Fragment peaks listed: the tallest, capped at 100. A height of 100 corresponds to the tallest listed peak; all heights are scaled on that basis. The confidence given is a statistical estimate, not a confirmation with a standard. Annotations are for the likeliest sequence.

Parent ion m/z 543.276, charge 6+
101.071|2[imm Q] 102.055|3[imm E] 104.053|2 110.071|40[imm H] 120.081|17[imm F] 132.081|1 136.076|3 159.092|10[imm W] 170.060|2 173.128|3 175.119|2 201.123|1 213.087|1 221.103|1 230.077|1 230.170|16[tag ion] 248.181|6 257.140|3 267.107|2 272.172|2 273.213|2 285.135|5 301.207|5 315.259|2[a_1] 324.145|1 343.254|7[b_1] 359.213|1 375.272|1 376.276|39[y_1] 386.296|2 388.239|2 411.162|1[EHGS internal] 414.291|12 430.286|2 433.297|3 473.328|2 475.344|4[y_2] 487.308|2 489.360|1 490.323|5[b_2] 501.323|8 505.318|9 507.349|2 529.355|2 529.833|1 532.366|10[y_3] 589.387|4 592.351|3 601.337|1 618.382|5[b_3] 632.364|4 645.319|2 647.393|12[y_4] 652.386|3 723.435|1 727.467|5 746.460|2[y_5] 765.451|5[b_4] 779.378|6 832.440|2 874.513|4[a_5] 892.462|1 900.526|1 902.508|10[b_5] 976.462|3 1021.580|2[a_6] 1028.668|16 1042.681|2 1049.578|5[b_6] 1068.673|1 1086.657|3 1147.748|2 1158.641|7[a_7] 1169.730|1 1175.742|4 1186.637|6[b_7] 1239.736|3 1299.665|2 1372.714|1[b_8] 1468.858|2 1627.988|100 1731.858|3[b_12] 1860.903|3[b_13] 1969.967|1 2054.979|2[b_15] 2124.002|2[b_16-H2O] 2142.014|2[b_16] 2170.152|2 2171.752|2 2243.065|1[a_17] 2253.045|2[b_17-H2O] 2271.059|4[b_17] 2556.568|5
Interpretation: (tmt)-LFQFHFHWGSTNEHGSEHTVDGVK(tmt) 99%
Formula: C143[13C]8H214N38[15N]2O41
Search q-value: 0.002

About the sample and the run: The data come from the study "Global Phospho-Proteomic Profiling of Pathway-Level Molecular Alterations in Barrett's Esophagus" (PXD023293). The specimen is from Homo sapiens. The sample: material: esophageal biopsy; multiplexed: Barrett's esophagus, paired adjacent normal and non-Barrett's control biopsies. The proteins were cleaved with trypsin. Mass spectrometer: Q Exactive HF-X. These are deconvoluted peaks, so an ion of higher charge, the precursor included, can appear at its 1+ m/z.